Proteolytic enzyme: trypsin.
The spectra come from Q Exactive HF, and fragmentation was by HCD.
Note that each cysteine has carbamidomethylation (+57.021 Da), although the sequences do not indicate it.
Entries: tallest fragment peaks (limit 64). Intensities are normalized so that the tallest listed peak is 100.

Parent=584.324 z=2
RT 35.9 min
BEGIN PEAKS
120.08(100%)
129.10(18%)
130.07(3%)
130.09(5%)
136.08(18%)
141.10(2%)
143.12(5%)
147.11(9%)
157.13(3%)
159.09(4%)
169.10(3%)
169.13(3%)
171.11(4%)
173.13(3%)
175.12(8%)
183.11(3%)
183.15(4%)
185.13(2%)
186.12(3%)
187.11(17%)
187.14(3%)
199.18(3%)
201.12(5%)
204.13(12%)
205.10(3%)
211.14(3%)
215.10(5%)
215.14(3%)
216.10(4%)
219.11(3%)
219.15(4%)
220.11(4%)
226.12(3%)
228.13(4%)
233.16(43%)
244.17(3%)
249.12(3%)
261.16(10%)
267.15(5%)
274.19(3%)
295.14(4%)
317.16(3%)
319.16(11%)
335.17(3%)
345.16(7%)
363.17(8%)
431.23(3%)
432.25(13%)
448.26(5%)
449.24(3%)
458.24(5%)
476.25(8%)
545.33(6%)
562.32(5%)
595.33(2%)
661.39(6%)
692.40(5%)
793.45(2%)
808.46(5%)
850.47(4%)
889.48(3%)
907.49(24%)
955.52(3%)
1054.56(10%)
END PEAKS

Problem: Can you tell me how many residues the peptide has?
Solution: A total of 11 residues.

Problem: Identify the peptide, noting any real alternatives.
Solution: IFGGTFIIDGK
How sure: 99%
Alternative assignments: none found

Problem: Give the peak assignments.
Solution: imm. F (120.08); a2 (233.16); y9 (907.49); y1-H2O (129.10); y2-NH3 (187.11); y4 (432.25); y2 (204.13); y3 (319.16); y10 (1054.56); b2 (261.16); y1 (147.11); internal-FGGT (363.17); b5 (476.25); y5 (545.33); y1-NH3 (130.09); a5 (448.26); b5-H2O (458.24); y6 (692.40); internal-GGT (216.10); y8 (850.47); y9-H2O (889.48); internal-FG (205.10); internal-TF (249.12); y2-H2O (186.12); y7 (793.45)

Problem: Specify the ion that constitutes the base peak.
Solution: Ion: imm. F. m/z: 120.08. Corresponds to the immonium ion of phenylalanine.

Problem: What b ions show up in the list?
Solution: b2 and b5.